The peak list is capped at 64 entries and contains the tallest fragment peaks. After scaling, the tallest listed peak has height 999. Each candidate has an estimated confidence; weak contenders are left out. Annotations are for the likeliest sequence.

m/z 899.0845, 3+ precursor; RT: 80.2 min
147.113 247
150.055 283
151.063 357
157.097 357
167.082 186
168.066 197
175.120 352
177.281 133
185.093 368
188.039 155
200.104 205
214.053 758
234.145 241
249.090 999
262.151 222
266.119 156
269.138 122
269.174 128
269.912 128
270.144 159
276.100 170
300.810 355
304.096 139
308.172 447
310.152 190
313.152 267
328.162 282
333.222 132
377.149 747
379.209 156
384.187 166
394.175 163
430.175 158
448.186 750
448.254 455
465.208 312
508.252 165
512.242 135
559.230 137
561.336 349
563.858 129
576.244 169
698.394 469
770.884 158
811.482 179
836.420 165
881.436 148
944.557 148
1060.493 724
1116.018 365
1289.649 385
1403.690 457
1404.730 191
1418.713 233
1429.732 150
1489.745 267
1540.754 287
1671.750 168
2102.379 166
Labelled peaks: 175.120 is y1 +R | 262.151 is y2 +S | 448.254 is y4 +SV | 561.336 is y5 +L | 698.394 is y6 +H | 811.482 is y7 +L | 1289.649 is y11 | 1403.690 is y12 +N | 1540.754 is y13 +H | 770.884 is y13^2 | 836.420 is y14^2 +M | 1060.493 is y18^2 | 249.090 is b2 +TM(+15.99) | 377.149 is b3 +Q | 448.186 is b4 +A | 576.244 is b5 +Q | 1116.018 is y19-NH3^2 | 185.093 is b2-CH4SO | 313.152 is b3-CH4SO | 384.187 is b4-CH4SO | 430.175 is b4-H2O | 200.104 is internal-QA | 276.100 is internal-M(+15.99)Q | 328.162 is internal-QAQ
Possible sequences:
#1 TM(+15.99)QAQPYSTMHNSNNYLHLSVSR	secure, 99%
Mods: oxidation on M2; Calculated mass: 2694.2279 Da; Bond coverage: 14 of 22; Source protein: Complement C3 (C3, P01026); Location: 439-461; Measured neutral mass: 2694.232 Da; Order not fixed by the main ion series: T1-M2, P6-T9, S13-Y16, S20-V21

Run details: Biological source: Rattus norvegicus. Conditions of this sample: strain: Sprague-Dawley; material: liver; treatment: disulfiram; dose: 100 mg/kg body weight; medium: standard diet; time: 12 weeks. Proteolysis was carried out with trypsin. Fragmentation was carried out by HCD, with Q Exactive as the instrument.